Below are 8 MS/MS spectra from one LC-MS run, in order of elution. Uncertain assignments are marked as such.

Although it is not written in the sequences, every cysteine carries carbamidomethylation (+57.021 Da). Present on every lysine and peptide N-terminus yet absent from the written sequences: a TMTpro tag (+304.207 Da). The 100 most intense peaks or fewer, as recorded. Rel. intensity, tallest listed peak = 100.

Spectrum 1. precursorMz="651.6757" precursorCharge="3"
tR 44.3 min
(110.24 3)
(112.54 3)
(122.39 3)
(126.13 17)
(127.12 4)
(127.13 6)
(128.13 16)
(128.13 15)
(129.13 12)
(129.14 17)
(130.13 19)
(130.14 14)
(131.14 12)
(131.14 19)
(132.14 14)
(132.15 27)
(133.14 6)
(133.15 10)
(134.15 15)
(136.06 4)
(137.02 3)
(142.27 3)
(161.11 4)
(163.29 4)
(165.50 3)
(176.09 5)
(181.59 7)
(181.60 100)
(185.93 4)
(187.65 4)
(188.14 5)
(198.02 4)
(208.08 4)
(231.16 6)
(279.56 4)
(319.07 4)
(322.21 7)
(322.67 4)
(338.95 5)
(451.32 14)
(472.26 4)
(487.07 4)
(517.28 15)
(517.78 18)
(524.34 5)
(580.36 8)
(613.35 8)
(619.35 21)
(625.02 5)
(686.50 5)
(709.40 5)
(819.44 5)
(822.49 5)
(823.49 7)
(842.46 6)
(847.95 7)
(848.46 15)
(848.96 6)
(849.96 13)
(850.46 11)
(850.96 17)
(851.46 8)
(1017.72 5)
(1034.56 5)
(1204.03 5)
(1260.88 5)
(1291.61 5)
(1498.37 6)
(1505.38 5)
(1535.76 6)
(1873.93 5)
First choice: RLS(ph)STSDIEEK, leaning; alternatively RLSSTS(ph)DIEEK, doubtful; alternatively RLSS(ph)TSDIEEK, doubtful
Peak labels for the first candidate: 126.13: tag reporter, 127.12: tag reporter, 127.13: tag reporter, 128.13: tag reporter, 128.13: tag reporter, 129.13: tag reporter, 129.14: tag reporter, 130.13: tag reporter, 130.14: tag reporter, 131.14: tag reporter, 131.14: tag reporter, 132.14: tag reporter, 132.15: tag reporter, 133.14: tag reporter, 133.15: tag reporter, 134.15: tag reporter, 231.16: b1++, 322.21: b3-H3PO4++, 451.32: y1, 517.28: b7-H3PO4++, 517.78: b7-H3PO4++ isotope, 580.36: y2, 709.40: y3, 822.49: y4

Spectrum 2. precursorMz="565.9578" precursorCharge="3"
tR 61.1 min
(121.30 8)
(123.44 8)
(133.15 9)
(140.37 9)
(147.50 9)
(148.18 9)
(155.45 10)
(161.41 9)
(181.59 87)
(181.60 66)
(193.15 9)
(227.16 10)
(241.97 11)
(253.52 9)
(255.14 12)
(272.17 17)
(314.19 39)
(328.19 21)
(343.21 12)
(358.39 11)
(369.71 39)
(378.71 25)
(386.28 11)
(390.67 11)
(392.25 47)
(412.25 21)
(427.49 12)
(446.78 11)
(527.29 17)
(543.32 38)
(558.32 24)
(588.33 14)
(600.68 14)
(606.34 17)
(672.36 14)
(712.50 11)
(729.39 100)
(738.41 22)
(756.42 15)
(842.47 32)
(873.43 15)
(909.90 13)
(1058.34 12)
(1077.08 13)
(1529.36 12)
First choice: SPS(ph)PTLGESLAPR, confident
Peak labels: 133.15: tag reporter, 255.14: y2-NH3, 272.17: y2, 343.21: y3, 392.25: b1, 543.32: y5, 558.32: b3-H3PO4, 672.36: y6, 729.39: y7, 756.42: b5-H3PO4, 842.47: y8

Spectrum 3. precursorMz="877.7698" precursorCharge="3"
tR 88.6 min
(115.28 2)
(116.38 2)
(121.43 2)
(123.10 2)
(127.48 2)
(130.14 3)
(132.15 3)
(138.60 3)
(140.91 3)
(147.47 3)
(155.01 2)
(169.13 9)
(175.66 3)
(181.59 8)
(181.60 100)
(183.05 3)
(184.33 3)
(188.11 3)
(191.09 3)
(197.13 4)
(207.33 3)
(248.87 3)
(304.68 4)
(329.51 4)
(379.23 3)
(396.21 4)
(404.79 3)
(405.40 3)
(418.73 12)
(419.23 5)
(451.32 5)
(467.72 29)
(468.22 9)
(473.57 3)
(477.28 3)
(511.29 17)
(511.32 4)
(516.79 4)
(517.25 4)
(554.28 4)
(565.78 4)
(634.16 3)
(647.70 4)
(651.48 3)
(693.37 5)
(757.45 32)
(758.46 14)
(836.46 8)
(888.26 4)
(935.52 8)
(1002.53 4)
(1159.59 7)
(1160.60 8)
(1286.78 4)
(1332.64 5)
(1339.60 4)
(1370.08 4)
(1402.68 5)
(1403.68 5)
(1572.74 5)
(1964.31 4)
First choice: HS(ph)PLDVPVAGDGTEDPSLTALR, fairly confident
Peak labels: 130.14: tag reporter, 132.15: tag reporter, 304.68: b3-H3PO4++, 379.23: y7++, 418.73: b5-H3PO4++, 419.23: b5-H3PO4++ isotope, 467.72: b5++, 468.22: b5++ isotope, 511.29: b2-H3PO4, 516.79: b7-H3PO4++, 517.25: b6++, 565.78: b7++, 757.45: y7, 758.46: y7 isotope, 836.46: b5-H3PO4, 935.52: b6-H3PO4, 1159.59: y11, 1160.60: y11 isotope, 1402.68: y14, 1403.68: y14 isotope

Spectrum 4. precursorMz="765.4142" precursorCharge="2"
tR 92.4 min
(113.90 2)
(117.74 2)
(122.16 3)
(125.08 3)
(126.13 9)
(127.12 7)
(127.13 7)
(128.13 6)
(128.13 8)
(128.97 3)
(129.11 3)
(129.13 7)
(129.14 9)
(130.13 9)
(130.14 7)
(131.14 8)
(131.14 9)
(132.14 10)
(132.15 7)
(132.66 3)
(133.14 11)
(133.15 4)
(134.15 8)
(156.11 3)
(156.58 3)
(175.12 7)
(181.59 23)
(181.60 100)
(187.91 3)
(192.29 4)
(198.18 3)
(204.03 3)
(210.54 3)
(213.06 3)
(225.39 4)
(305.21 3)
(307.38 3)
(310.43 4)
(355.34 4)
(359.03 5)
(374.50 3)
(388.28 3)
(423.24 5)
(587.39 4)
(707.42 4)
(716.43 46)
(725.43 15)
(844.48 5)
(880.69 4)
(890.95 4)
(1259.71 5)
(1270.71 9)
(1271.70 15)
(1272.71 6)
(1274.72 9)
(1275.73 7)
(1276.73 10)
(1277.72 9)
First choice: TLS(ph)QELVSLR, tentative; alternatively T(ph)LSQELVSLR, tentative
Peak labels for the first candidate: 126.13: tag reporter, 127.12: tag reporter, 127.13: tag reporter, 128.13: tag reporter, 128.13: tag reporter, 129.13: tag reporter, 129.14: tag reporter, 130.13: tag reporter, 130.14: tag reporter, 131.14: tag reporter, 131.14: tag reporter, 132.14: tag reporter, 132.15: tag reporter, 133.14: tag reporter, 133.15: tag reporter, 134.15: tag reporter, 175.12: y1, 305.21: cleaved tag, 587.39: y5, 716.43: y6, 844.48: y7

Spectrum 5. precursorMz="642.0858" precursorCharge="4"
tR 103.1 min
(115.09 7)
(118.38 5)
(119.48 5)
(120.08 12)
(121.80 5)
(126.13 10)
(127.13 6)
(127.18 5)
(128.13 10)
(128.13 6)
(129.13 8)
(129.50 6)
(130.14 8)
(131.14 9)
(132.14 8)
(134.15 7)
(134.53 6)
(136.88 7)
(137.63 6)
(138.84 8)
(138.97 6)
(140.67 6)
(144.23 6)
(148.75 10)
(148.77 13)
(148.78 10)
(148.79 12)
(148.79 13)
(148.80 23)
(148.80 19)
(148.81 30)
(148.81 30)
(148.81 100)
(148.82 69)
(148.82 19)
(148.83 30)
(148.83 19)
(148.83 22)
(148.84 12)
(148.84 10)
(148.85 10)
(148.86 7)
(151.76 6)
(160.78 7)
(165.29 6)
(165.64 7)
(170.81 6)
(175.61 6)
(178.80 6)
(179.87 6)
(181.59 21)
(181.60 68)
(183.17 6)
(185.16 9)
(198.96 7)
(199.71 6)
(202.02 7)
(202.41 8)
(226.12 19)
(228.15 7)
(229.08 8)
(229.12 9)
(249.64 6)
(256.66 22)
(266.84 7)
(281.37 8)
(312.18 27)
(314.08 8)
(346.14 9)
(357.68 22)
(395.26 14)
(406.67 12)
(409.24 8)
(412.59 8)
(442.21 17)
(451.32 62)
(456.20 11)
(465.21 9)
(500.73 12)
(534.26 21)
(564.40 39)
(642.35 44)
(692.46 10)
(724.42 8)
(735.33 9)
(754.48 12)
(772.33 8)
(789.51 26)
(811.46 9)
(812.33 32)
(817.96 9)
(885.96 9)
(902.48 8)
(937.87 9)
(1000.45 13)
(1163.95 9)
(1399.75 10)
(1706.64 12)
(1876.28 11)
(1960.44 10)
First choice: CS(ph)PTVALVEFSSNPQLK, fairly confident
Peak labels: 120.08: imm F, 126.13: tag reporter, 127.13: tag reporter, 128.13: tag reporter, 128.13: tag reporter, 129.13: tag reporter, 130.14: tag reporter, 131.14: tag reporter, 132.14: tag reporter, 134.15: tag reporter, 395.26: y4++, 451.32: y1, 534.26: b2-H3PO4, 564.40: y2, 692.46: y3, 789.51: y4, 812.33: b4-H2O, 902.48: b6-H3PO4, 1000.45: b6

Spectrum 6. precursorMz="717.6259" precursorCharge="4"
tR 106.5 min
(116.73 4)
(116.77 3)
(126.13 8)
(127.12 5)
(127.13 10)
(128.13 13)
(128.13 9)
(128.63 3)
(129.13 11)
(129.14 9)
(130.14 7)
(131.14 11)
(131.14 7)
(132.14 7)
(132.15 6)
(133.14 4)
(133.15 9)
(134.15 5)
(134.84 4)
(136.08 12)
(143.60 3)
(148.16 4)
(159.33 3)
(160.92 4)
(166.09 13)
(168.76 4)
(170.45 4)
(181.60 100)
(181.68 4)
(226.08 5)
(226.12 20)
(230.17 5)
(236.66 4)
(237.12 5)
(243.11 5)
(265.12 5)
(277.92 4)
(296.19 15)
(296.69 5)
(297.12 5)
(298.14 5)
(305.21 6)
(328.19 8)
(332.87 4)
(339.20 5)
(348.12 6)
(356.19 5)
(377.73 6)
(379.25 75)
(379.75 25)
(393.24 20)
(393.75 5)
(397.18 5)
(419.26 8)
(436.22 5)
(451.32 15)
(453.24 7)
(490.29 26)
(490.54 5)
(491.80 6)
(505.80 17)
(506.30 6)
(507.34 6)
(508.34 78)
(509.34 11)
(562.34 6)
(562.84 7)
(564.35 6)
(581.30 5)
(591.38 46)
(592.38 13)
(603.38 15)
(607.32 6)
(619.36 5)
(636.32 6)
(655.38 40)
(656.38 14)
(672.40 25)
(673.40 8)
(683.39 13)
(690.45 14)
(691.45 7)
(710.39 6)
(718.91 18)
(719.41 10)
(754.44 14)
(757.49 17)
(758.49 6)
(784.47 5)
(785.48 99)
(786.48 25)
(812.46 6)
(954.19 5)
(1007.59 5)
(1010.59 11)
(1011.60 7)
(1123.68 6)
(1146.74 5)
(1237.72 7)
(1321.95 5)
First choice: NAIS(ph)LPQLNQATYDSLVM(ox)GK, confident
Peak labels: 126.13: tag reporter, 127.12: tag reporter, 127.13: tag reporter, 128.13: tag reporter, 128.13: tag reporter, 129.13: tag reporter, 129.14: tag reporter, 130.14: tag reporter, 131.14: tag reporter, 131.14: tag reporter, 132.14: tag reporter, 132.15: tag reporter, 133.14: tag reporter, 133.15: tag reporter, 134.15: tag reporter, 136.08: imm Y, 296.19: y3-CH4SO++, 296.69: y3-CH4SO++ isotope, 305.21: cleaved tag, 328.19: y3++, 339.20: int(LPQ), 356.19: int(QLN), 377.73: y4++, 419.26: b1, 451.32: y1, 453.24: int(PQLN), 490.29: b2, 508.34: y2, 509.34: y2 isotope, 581.30: int(PQLNQ), 591.38: y3-CH4SO, 592.38: y3-CH4SO isotope, 603.38: b3, 655.38: y3, 656.38: y3 isotope, 672.40: b4-H3PO4, 673.40: b4-H3PO4 isotope, 690.45: y4-CH4SO, 691.45: y4-CH4SO isotope, 754.44: y4, 785.48: b5-H3PO4, 786.48: b5-H3PO4 isotope, 1010.59: b7-H3PO4, 1011.60: b7-H3PO4 isotope, 1123.68: b8-H3PO4, 1237.72: b9-H3PO4

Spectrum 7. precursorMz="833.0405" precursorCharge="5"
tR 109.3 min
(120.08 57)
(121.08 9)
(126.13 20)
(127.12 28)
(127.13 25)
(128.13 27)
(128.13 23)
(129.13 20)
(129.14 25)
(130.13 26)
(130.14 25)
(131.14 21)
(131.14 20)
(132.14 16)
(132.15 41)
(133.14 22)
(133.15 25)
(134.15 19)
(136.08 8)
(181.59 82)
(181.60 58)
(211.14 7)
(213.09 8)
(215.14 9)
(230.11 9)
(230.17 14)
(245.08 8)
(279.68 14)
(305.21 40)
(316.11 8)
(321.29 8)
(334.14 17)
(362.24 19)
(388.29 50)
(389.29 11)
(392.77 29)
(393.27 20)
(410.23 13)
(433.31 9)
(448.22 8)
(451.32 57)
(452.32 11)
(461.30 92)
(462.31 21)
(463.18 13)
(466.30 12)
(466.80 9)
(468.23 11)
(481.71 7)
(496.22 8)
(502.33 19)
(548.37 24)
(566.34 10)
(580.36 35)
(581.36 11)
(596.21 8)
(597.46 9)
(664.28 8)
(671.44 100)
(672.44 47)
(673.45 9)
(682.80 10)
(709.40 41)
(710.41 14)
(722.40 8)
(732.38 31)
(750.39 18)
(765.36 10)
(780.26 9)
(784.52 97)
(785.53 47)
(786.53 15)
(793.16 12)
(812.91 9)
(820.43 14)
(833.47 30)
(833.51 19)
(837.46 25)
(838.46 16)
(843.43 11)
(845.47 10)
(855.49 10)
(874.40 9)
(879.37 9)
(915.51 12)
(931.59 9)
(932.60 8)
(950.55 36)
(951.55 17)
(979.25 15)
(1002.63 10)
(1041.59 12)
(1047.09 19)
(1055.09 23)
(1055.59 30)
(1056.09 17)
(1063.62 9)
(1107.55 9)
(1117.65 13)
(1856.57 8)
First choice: GVPIIFADELDDSKPPPS(ph)SSM(ox)PLILQEEK, doubtful; alternatively GVPIIFADELDDSKPPPSSS(ph)M(ox)PLILQEEK, doubtful; alternatively GVPIIFADELDDSKPPPSS(ph)SM(ox)PLILQEEK, doubtful
Peak labels for the first candidate: 120.08: imm F, 121.08: imm F isotope, 126.13: tag reporter, 127.12: tag reporter, 127.13: tag reporter, 128.13: tag reporter, 128.13: tag reporter, 129.13: tag reporter, 129.14: tag reporter, 130.13: tag reporter, 130.14: tag reporter, 131.14: tag reporter, 131.14: tag reporter, 132.14: tag reporter, 132.15: tag reporter, 133.14: tag reporter, 133.15: tag reporter, 134.15: tag reporter, 211.14: int(PI), 245.08: int(DE), 305.21: cleaved tag, 316.11: int(ADE), 334.14: int(FAD), 362.24: b1, 410.23: y4-H2O++, 433.31: a2, 451.32: y1, 452.32: y1 isotope, 461.30: b2, 462.31: b2 isotope, 463.18: int(FADE), 580.36: y2, 581.36: y2 isotope, 671.44: b4, 672.44: b4 isotope, 673.45: b4 2nd isotope, 709.40: y3, 710.41: y3 isotope, 750.39: int(DDSK), 784.52: b5, 785.53: b5 isotope, 786.53: b5 2nd isotope, 820.43: y4-NH3, 837.46: y4, 838.46: y4 isotope, 931.59: b6, 932.60: b6 isotope, 950.55: y5, 951.55: y5 isotope, 1002.63: b7, 1055.09: b14++, 1055.59: b14++ isotope, 1056.09: b14++ 2nd isotope, 1063.62: y6, 1117.65: b8

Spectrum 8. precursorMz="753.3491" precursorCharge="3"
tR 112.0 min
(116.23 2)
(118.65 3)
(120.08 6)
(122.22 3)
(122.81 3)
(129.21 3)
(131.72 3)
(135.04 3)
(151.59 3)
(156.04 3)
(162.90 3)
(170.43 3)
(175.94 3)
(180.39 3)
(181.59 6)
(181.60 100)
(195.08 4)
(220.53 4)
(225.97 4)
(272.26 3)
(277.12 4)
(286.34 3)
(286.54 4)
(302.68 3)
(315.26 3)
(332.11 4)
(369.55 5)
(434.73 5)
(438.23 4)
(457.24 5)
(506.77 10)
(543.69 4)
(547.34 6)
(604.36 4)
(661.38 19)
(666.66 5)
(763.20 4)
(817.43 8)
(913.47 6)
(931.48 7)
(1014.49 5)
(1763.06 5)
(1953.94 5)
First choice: LEGGS(ph)S(ph)PAPGPIVAQEER, tentative
Peak labels: 547.34: b2, 604.36: b3, 661.38: b4

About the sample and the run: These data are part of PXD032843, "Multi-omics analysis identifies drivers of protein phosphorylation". The biological material was derived from Mus musculus. Conditions of this sample: strain: Collaborative Cross strains (mixed in multiplex); material: heart; treatment: fasted 6 hours; extract: Fe-NTA phosphopeptide enrichment; multiplexed samples: male and female mice of 58 Collaborative Cross strains plus pooled reference. Protease used: trypsin. Fragmentation: HCD.